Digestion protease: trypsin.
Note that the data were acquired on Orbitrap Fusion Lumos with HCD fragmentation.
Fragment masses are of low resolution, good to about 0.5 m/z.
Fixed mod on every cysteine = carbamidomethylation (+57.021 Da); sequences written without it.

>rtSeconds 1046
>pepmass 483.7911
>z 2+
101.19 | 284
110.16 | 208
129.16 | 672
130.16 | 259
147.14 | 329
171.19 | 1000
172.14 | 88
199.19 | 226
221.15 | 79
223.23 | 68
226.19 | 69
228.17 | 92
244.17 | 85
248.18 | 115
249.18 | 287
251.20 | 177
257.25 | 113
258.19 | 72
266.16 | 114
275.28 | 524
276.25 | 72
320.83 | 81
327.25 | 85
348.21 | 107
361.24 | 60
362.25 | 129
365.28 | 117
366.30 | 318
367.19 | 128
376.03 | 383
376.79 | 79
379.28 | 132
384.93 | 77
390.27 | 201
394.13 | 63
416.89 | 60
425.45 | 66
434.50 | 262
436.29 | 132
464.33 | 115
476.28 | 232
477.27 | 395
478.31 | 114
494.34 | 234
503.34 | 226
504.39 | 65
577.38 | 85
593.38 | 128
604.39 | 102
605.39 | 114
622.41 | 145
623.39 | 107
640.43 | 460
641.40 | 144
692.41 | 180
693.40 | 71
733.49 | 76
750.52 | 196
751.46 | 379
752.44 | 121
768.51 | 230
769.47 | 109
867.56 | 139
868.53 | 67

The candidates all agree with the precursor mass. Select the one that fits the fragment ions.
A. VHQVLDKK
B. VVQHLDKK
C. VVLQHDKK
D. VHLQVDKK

VVQHLDKK, choice B. b and y ions matched: 10 for A, 15 for B, 10 for C and 9 for D.

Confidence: firm, 99%
Annotated peaks:
171.19	a2
129.16	y1-H2O
275.28	y2
640.43	y5
751.46	y6-NH3
147.14	y1
434.50	y7²⁺
768.51	y6
199.19	b2
503.34	y4
110.16	imm(H)
390.27	y3
692.41	b6
622.41	y5-H2O
641.40	y5 isotope
867.56	y7
436.29	a4
752.44	y6-NH3 isotope
464.33	b4
257.25	y2-H2O
769.47	y6 isotope
327.25	b3
577.38	b5
320.83	y5²⁺
384.93	y6²⁺
693.40	b6 isotope
868.53	y7 isotope
425.45	y7-H2O²⁺
504.39	y4 isotope